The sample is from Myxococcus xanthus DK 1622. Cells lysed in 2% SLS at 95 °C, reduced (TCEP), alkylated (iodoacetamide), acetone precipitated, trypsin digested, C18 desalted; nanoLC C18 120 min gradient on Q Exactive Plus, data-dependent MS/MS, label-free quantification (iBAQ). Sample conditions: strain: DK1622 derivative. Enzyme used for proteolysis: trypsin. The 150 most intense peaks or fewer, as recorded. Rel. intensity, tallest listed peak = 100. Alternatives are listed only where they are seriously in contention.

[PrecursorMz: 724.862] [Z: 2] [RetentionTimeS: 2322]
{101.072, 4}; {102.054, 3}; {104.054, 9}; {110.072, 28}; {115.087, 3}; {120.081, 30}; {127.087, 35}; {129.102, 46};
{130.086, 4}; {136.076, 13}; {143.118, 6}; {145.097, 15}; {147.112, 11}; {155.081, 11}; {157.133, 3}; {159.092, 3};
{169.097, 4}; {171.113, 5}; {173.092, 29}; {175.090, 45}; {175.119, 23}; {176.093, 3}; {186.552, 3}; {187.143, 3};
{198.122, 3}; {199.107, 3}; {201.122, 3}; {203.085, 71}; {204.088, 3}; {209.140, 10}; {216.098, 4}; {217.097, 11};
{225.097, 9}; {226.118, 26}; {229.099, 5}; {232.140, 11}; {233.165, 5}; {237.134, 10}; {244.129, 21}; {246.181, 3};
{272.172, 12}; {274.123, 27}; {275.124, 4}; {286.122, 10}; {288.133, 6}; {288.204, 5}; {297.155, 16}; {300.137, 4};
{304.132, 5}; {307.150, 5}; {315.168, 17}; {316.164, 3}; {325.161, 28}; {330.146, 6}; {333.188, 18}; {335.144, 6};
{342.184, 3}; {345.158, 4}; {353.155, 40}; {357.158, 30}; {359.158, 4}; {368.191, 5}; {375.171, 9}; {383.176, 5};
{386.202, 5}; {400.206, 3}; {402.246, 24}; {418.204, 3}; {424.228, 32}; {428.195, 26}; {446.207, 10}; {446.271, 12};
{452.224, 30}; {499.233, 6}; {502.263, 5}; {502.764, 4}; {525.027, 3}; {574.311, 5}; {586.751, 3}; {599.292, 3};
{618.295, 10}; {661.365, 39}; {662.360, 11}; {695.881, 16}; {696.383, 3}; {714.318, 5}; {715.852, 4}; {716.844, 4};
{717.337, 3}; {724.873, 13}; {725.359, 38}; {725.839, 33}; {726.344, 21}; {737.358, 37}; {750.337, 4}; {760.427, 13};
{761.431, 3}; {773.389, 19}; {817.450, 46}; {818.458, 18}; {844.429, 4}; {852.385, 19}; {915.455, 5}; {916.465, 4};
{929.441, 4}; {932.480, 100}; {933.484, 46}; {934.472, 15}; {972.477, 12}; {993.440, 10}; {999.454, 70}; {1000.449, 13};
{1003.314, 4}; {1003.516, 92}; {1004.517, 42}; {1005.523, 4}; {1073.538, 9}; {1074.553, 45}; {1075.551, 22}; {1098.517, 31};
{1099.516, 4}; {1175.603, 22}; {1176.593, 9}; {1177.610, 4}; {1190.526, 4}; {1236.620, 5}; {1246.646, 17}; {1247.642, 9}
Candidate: AMATAADGVSQLTGR
Reliability: confident
Formula: C58H101N19O22S | Theoretical neutral mass: 1447.7089 Da | Matched intensity: 54% | Bonds covered: 12 of 14 | Organism: Myxococcus xanthus | Measured neutral mass: 1447.709 Da | Residues the ladder does not order: A1-M2, S10-Q11
Fragment annotation: immonium Q = 101.072; immonium M = 104.054; internal AT-CO = 145.097; internal AT-H2O = 155.081; internal AT = 173.092; a2 = 175.090; y1 = 175.119; a2 isotope = 176.093; b2 = 203.085; b2 isotope = 204.088; internal SQ = 216.098; internal ATA-H2O = 226.118; y2 = 232.140; internal ATA = 244.129; b3 = 274.123; b3 isotope = 275.124; internal MAT-H2O = 286.122; internal VSQ-H2O = 297.155; internal MAT = 304.132; internal VSQ = 315.168; y3-NH3 = 316.164; y3 = 333.188; b4-H2O = 357.158; internal TAAD = 359.158; b4 = 375.171; b5-H2O = 428.195; b5 = 446.207; y4 = 446.271; b6-H2O = 499.233; y10^2 = 502.263; y10^2 isotope = 502.764; y6 = 661.365; parent-H2O^2 = 715.852; y7 = 760.427; y7 isotope = 761.431; y8 = 817.450; y8 isotope = 818.458; y9-NH3 = 915.455; y9-NH3 isotope = 916.465; y9 = 932.480; y9 isotope = 933.484; y10 = 1003.516; y10 isotope = 1004.517; y10 2nd isotope = 1005.523; y11 = 1074.553; y11 isotope = 1075.551; b12-H2O = 1098.517; b12-H2O isotope = 1099.516; y12 = 1175.603; y13 = 1246.646; y13 isotope = 1247.642